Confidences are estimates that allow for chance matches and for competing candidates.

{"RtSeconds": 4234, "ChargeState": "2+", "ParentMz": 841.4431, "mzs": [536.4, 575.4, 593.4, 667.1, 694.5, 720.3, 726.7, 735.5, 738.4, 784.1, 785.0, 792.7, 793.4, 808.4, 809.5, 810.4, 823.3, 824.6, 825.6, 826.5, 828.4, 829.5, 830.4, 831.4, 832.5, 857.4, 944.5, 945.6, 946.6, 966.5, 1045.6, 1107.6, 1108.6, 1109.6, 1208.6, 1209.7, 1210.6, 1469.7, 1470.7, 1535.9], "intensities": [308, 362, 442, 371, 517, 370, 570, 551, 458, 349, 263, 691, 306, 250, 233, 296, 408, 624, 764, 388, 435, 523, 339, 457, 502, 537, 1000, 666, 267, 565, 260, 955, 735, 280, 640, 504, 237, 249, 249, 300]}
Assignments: 536.4: y4; 575.4: b5; 593.4: y5; 694.5: y6; 735.5: y12 2+; 738.4: b6; 808.4: b7-NH3; 825.6: b7; 826.5: b7 isotope; 832.5: precursor-H2O 2+; 857.4: y7; 944.5: y8; 945.6: y8 isotope; 1107.6: y9; 1108.6: y9 isotope; 1208.6: y10; 1209.7: y10 isotope; 1469.7: y12; 1470.7: y12 isotope; 1535.9: b13
Top candidate: VINFTYSYTGYLLK
P(correct): 99%
Formula: C82H120N16O22
Bonds covered: 9 of 13
Precursor neutral mass: 1680.872 Da
Stretches of unproven order: V1-I2, N3-F4, Y11-L13

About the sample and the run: Species in the dataset: Streptococcus agalactiae FSL S3-026 and Streptococcus dysgalactiae subsp. equisimilis SK1249. The proteins underwent trypsin digestion. The fragment scans are low resolution (about ±0.5 m/z).